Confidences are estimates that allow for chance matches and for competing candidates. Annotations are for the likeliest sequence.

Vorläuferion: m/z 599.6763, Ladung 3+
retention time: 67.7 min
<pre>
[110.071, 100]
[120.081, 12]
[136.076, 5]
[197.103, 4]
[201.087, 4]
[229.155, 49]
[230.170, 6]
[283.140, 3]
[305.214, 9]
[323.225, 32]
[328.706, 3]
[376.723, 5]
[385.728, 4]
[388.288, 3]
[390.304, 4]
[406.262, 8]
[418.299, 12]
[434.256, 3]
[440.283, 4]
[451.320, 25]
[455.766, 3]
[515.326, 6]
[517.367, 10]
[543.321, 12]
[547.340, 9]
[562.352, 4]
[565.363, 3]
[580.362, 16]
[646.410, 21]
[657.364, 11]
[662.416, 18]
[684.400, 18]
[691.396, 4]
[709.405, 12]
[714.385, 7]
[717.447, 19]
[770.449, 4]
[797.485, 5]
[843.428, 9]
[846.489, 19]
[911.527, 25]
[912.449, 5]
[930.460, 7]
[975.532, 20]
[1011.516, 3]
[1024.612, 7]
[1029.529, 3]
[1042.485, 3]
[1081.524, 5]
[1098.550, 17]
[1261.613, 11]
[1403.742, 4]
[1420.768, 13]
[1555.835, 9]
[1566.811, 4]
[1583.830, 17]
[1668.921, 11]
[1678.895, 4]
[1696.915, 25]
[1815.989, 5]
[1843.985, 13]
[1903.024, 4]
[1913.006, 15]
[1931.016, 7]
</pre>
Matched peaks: 451.320 y1, 580.362 y2, 709.405 y3, 418.299 b1, 517.367 b2, 646.410 b3, 717.447 b4, 846.489 b5, 975.532 b6, 562.352 y2-H2O, 691.396 y3-H2O, 390.304 a1, 305.214 intact tag
Candidate sequences:
#1 [TMTpro]-LVEAEELEEK[TMTpro], very high
Mods: a TMTpro tag on the N-terminus and a TMTpro tag on K10 | Share of listed intensity explained: 23% | Organism: Rattus norvegicus | Order not fixed by the main ion series: none
Likely interfering peptide: [TMTpro]-ELHINLIPNK[TMTpro] (3+, m/z 600.37): 547.340 b2, 565.363 y2, 662.416 y3, 684.400 b3, 797.485 b4, 911.527 b5, 1024.612 b6

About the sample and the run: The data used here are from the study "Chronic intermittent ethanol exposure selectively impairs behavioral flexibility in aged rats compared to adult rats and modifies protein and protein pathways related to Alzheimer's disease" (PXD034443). The sample was taken from Rattus norvegicus. Experimental condition: material: hippocampus; time: young adult (8 weeks old at start); tmt mix: ethanol gavage and water gavage rats; fraction: 14. For digestion, trypsin was used. Instrument: Q Exactive HF.